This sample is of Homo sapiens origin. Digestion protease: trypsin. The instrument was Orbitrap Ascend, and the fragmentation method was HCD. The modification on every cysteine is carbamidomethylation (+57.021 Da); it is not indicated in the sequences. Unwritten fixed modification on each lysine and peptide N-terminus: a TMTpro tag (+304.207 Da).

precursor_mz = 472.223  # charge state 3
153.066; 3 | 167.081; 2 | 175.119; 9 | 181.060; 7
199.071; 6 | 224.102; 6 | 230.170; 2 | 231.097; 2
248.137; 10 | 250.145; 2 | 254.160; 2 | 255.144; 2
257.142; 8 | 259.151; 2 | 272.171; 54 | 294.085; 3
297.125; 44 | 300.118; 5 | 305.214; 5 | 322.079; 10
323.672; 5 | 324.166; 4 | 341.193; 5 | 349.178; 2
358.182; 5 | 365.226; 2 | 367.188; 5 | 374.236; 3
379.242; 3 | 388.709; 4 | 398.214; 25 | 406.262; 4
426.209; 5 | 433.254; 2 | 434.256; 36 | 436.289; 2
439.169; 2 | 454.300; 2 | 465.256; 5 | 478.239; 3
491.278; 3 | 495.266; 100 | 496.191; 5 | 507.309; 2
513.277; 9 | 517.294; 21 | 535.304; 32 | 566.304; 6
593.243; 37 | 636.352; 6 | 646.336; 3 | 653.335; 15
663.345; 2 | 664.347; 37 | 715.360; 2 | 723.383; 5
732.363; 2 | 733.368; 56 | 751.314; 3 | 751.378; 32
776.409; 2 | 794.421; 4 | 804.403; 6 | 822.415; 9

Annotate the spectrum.
175.119,y1
231.097,TE internal
248.137,y5-H3PO4++
254.160,y2-H2O
255.144,y2-NH3
272.171,y2
297.125,y5++
305.214,intact tag
322.079,PGS[+79.9663] internal
341.193,y3-H3PO4
398.214,y4-H3PO4
406.262,a1
434.256,b1
439.169,y3
495.266,y5-H3PO4
496.191,y4
507.309,a2
517.294,b2-H2O
535.304,b2
566.304,y6-H3PO4
593.243,y5
636.352,a3
646.336,b3-H2O
653.335,y7-H3PO4
664.347,b3
723.383,a4
733.368,b4-H2O
751.314,y7
751.378,b4
794.421,a5
804.403,b5-H2O
822.415,b5

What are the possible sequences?
ETESAPGS[+79.9663]PR [firm]

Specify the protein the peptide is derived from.
La-related protein 1 (LARP1, Q6PKG0), residues 514 to 523.